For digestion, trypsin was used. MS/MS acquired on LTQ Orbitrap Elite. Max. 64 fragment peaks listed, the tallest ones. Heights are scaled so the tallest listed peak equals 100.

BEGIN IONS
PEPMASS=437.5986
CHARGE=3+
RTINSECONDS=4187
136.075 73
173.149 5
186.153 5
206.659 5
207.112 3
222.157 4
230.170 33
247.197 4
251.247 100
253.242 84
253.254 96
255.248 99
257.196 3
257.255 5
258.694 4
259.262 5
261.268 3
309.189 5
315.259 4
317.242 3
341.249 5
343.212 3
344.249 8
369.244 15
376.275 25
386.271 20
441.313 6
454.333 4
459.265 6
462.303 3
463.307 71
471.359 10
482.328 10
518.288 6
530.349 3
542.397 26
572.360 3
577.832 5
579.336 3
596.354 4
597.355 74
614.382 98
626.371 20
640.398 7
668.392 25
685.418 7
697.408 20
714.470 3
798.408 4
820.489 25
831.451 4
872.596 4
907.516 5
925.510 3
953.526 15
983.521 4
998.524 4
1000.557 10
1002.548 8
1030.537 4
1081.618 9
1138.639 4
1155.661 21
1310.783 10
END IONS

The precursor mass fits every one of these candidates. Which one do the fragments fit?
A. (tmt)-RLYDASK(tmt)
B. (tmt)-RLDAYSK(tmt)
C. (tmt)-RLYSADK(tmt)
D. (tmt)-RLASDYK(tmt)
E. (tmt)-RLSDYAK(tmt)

B; (tmt)-RLDAYSK(tmt). Matched b and y ions per candidate: 4 for A, 9 for B, 4 for C, 3 for D and 3 for E.

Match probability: 99%
Fragment matches: 136.075 [immonium Y]; 230.170 [intact tag]; 343.212 [b4^2]; 376.275 [y1]; 386.271 [b1]; 463.307 [y2]; 471.359 [a2]; 482.328 [b2-NH3]; 597.355 [b3-NH3]; 614.382 [b3]; 626.371 [y3]; 668.392 [b4-NH3]; 685.418 [b4]; 697.408 [y4]; 831.451 [b5-NH3]; 907.516 [y6-H2O]; 925.510 [y6]; 1310.783 [p]